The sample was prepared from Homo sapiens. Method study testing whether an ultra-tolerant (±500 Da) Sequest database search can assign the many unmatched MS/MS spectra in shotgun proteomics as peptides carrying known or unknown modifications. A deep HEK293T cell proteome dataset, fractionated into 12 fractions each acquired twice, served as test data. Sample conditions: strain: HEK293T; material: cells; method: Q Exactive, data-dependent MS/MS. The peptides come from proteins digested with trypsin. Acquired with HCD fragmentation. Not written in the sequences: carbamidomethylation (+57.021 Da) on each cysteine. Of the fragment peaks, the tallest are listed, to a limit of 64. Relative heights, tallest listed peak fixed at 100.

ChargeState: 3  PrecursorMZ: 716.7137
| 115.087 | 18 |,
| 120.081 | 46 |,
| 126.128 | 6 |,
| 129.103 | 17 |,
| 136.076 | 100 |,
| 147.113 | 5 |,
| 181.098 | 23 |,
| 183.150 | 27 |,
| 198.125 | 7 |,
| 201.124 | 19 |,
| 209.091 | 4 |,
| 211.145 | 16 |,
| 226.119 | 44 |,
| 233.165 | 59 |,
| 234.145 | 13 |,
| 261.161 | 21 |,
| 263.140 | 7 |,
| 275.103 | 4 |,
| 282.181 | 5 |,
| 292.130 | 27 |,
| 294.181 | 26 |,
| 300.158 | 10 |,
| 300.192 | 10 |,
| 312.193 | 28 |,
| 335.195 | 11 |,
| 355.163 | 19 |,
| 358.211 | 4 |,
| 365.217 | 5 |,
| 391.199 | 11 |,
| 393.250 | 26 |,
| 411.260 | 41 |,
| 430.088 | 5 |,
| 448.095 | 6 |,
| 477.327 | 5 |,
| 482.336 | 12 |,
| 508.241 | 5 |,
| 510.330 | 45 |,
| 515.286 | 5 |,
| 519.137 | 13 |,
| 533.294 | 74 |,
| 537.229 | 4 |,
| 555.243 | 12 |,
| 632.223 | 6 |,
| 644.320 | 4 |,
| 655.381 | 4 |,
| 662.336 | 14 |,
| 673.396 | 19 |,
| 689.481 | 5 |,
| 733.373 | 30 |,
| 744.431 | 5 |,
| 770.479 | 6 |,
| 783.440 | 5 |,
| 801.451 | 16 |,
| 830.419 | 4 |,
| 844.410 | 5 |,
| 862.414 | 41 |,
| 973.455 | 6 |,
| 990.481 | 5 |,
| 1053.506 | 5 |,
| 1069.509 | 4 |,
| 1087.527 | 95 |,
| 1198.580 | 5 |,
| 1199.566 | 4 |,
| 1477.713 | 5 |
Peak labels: 147.113 -> y1 +K, 234.145 -> y2 +S, 335.195 -> y3 +T, 533.294 -> y5 +PT, 662.336 -> y6 +E, 733.373 -> y7 +A, 862.414 -> y8 +E, 990.481 -> y9 +Q, 1087.527 -> y10 +P, 1477.713 -> y13 +VYQ, 261.161 -> b2 +LF, 358.211 -> b3 +P, 770.479 -> b7, 129.103 -> y1-H2O, 515.286 -> y5-H2O, 644.320 -> y6-H2O, 844.410 -> y8-H2O, 973.455 -> y9-NH3, 1069.509 -> y10-H2O, 830.419 -> y15-H2O++, 233.165 -> a2, 183.150 -> PI-CO internal, 198.125 -> QP-CO internal, 201.124 -> TV internal, 211.145 -> PI internal, 226.119 -> QP internal, 263.140 -> VY internal, 282.181 -> TVV-H2O internal, 292.130 -> YQ internal, 294.181 -> PIT-H2O internal, 300.158 -> PTT internal, 300.192 -> TVV internal, 312.193 -> PIT internal, 355.163 -> PQE internal, 391.199 -> VYQ internal, 411.260 -> PITV internal, 510.330 -> PITVV internal, 555.243 -> PQEAE internal, 673.396 -> PITVVY internal, 120.081 -> immonium F, 136.076 -> immonium Y
Top candidate: LFPITVVYQPQEAEPTTSK (0.99)
Calculated monoisotopic mass: 2147.1150 Da | Matched intensity: 83% | Cleavages seen: 13 of 18 | Source protein: Probable ATP-dependent RNA helicase DHX34 (DHX34, Q14147) | Residues: 335-353 | Taxon: Homo sapiens | Neutral mass: 2147.119 Da | Order not fixed by the main ion series: L1-F2, I4-V6, Y8-Q9, P15-T16